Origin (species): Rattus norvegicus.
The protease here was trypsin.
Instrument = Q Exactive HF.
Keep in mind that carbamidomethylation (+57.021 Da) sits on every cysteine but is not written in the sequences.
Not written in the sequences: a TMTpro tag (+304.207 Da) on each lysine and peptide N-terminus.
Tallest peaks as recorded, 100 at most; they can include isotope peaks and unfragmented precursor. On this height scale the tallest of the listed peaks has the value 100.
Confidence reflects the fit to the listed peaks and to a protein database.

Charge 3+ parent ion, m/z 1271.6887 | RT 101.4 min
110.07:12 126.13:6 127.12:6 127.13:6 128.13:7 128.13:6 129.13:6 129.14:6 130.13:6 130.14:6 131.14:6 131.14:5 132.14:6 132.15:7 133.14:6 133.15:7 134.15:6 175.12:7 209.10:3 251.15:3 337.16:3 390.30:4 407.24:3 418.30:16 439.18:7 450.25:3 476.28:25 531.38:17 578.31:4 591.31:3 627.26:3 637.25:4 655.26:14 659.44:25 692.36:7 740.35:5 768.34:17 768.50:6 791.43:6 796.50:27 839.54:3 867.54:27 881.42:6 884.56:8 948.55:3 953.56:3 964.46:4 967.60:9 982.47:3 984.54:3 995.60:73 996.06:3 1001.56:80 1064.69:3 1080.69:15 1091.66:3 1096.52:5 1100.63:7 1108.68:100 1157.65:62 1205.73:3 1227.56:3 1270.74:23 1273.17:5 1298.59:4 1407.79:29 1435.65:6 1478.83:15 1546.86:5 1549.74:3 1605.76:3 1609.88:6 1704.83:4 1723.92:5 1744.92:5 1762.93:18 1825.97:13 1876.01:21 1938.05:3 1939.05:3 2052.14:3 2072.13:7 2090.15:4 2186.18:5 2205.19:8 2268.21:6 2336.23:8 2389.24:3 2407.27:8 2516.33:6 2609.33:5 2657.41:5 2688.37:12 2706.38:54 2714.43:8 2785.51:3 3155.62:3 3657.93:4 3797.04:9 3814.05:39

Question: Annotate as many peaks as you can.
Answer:
  175.12 y1 +R
  476.28 y4 +STL
  591.31 y5 +D
  692.36 y6 +T
  791.43 y7 +V
  1001.56 y9 +PI
  1100.63 y10 +V
  1157.65 y11 +G
  1407.79 y13 +HL
  1478.83 y14 +A
  1609.88 y15 +M
  1723.92 y16 +N
  1938.05 y18 +IT
  418.30 b1 +L
  531.38 b2 +I
  659.44 b3 +Q
  796.50 b4 +H
  867.54 b5 +A
  995.60 b6 +Q
  1108.68 b7 +I
  1205.73 b8 +P
  1546.86 b11 +PED
  1762.93 b13 +SE
  1876.01 b14 +I
  2090.15 b16 +IT
  984.54 y9-NH3
  2688.37 y25-NH3
  1091.66 b7-NH3
  1744.92 b13-H2O
  2072.13 b16-H2O
  2186.18 b17-H2O
  2389.24 b19-NH3
  390.30 a1
  768.50 a4
  839.54 a5
  967.60 a6
  1080.69 a7
  209.10 internal HA
  251.15 internal HL
  337.16 internal QHA
  407.24 internal HLGV
  439.18 internal PPED
  450.25 internal IQHA
  655.26 internal PPEDSE
  110.07 imm(H)
  126.13 reporter ion
  127.12 reporter ion
  127.13 reporter ion
  128.13 reporter ion
  128.13 reporter ion
  129.13 reporter ion
  129.14 reporter ion
  130.13 reporter ion
  130.14 reporter ion
  131.14 reporter ion
  131.14 reporter ion
  132.14 reporter ion
  132.15 reporter ion
  133.14 reporter ion
  133.15 reporter ion
  134.15 reporter ion
  1939.05 y18 isotope

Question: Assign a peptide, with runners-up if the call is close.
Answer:
- LIQHAQIPPEDSEIITNMAHLGVPIVTDSTLR: near certain

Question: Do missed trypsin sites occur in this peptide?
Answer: Zero missed sites.

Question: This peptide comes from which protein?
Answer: Syntaxin-binding protein 1 (Stxbp1, P61765), residues 426 to 457.

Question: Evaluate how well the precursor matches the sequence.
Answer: Theory gives m/z 1271.6895; the error is then -0.6 ppm.

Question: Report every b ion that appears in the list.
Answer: b1, b2, b3, b4, b5, b6, b7, b8, b11, b13, b14 and b16.